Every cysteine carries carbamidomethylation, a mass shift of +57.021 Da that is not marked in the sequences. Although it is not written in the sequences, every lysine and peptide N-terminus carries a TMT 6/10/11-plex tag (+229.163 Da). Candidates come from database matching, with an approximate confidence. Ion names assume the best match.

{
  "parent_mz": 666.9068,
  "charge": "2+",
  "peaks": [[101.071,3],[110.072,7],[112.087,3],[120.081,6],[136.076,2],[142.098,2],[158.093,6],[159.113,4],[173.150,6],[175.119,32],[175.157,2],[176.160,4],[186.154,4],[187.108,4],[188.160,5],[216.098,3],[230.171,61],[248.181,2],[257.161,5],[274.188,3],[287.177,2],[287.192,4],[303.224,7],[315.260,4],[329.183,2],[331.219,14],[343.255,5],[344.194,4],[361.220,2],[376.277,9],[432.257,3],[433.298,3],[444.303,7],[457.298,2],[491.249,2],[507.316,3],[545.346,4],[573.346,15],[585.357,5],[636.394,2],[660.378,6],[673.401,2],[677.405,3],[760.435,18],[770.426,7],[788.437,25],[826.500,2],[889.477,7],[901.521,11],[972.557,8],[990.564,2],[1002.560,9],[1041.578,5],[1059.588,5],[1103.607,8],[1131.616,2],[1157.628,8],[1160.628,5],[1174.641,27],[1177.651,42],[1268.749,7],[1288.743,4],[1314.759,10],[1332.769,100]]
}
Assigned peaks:
* 376.28 = y1
* 507.32 = y2
* 990.56 = y6
* 343.26 = b1
* 457.30 = b2
* 585.36 = b3
* 826.50 = b5
* 315.26 = a1
* 101.07 = immonium Q
* 230.17 = whole tag
Proposed sequence: INQIQMK (0.90)
Mods: only the fixed ones
Calculated monoisotopic mass: 1331.8001 Da
Mass error: -0.8 ppm
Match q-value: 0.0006

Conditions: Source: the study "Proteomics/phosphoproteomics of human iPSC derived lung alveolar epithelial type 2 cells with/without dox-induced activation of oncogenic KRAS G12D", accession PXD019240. Biological source: Homo sapiens. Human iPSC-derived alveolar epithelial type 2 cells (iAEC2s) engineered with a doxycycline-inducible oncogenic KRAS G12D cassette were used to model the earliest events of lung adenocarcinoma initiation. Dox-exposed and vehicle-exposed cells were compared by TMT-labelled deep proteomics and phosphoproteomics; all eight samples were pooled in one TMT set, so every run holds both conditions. The sample: strain: iPSC line with NKX2-1 GFP and SFTPC tdTomato reporters; material: iPSC-derived alveolar epithelial type 2 cells; genotype: doxycycline-inducible KRAS G12D in AAVS1; extract: whole proteome; tmt mix: doxycycline vs vehicle. Enzymatic digestion was performed using trypsin. These spectra were measured on Q Exactive HF-X. Fragment m/z values are singly charged equivalents where a charge could be assigned, and as recorded otherwise.